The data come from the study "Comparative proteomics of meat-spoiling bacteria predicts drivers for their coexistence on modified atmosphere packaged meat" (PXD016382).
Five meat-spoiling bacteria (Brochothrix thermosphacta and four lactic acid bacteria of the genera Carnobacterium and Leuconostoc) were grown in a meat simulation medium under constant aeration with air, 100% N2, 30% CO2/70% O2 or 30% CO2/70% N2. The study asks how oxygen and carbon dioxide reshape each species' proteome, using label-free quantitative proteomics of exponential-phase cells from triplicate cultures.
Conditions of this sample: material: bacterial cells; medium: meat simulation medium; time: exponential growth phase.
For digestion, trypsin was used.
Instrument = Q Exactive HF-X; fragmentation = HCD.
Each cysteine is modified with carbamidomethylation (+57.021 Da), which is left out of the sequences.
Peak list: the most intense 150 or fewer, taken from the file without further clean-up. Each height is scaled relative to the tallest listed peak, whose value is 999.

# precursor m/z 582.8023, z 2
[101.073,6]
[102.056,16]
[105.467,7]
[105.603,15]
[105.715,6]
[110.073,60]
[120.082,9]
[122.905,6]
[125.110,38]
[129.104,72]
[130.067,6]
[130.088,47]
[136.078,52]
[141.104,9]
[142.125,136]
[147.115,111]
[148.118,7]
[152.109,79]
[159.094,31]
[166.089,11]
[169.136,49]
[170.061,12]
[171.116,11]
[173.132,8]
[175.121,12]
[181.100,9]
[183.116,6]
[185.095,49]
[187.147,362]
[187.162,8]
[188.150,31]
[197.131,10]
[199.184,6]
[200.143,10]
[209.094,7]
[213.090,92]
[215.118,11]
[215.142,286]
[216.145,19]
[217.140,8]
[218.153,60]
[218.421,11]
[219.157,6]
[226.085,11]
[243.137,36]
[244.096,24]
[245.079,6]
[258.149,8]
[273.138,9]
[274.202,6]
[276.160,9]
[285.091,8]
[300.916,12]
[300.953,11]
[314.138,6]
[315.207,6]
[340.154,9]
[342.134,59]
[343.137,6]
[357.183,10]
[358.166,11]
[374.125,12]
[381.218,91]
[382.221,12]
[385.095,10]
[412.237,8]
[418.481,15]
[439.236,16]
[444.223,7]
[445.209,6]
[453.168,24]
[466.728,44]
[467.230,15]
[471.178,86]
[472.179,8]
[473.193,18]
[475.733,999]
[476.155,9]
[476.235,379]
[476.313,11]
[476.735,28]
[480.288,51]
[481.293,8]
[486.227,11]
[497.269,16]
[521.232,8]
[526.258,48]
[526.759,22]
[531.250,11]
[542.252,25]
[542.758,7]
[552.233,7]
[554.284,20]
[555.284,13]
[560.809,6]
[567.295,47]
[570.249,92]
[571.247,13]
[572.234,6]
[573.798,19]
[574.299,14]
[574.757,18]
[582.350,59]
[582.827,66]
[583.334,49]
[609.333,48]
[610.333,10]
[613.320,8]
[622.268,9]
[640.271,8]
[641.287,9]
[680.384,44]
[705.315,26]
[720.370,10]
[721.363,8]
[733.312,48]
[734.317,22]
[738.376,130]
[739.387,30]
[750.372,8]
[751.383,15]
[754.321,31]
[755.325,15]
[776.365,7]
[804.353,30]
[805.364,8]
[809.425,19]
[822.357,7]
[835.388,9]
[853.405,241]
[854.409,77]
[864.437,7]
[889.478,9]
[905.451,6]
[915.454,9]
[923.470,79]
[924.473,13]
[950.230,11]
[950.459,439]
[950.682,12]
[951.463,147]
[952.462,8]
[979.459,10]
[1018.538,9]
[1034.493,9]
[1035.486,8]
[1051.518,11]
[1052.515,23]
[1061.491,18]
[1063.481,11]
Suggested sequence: LTPDEEVYAK, 99%
PTMs: none
Formula: C52H81N11O19
Precursor mass error: +16.3 ppm
Bonds covered: 9 of 9
Observed mass: 1163.590 Da
What each peak is: 102.056 is imm(E) | 129.104 is y1-H2O | 130.088 is y1-NH3 | 136.078 is imm(Y) | 147.115 is y1 | 148.118 is y1 isotope | 185.095 is PD-CO internal | 187.147 is a2 | 188.150 is a2 isotope | 197.131 is b2-H2O | 200.143 is y2-H2O | 213.090 is PD internal | 215.142 is b2 | 216.145 is b2 isotope | 218.153 is y2 | 219.157 is y2 isotope | 245.079 is DE internal | 314.138 is TPD internal | 340.154 is EEV-H2O internal | 342.134 is PDE internal | 343.137 is PDE internal isotope | 358.166 is EEV internal | 374.125 is DEE internal | 381.218 is y3 | 382.221 is y3 isotope | 466.728 is y8-H2O 2+ | 467.230 is y8-H2O 2+ isotope | 471.178 is PDEE internal | 472.179 is PDEE internal isotope | 473.193 is DEEV internal | 475.733 is y8 2+ | 476.235 is y8 2+ isotope | 476.735 is y8 2+ 2nd isotope | 480.288 is y4 | 481.293 is y4 isotope | 521.232 is EEVY internal | 526.258 is y9 2+ | 526.759 is y9 2+ isotope | 570.249 is PDEEV internal | 571.247 is PDEEV internal isotope | 573.798 is precursor-H2O 2+ | 574.299 is precursor-H2O 2+ isotope | 609.333 is y5 | 610.333 is y5 isotope | 720.370 is y6-H2O | 733.312 is PDEEVY internal | 734.317 is PDEEVY internal isotope | 738.376 is y6 | 835.388 is y7-H2O | 853.405 is y7 | 854.409 is y7 isotope | 950.459 is y8 | 951.463 is y8 isotope | 952.462 is y8 2nd isotope | 1051.518 is y9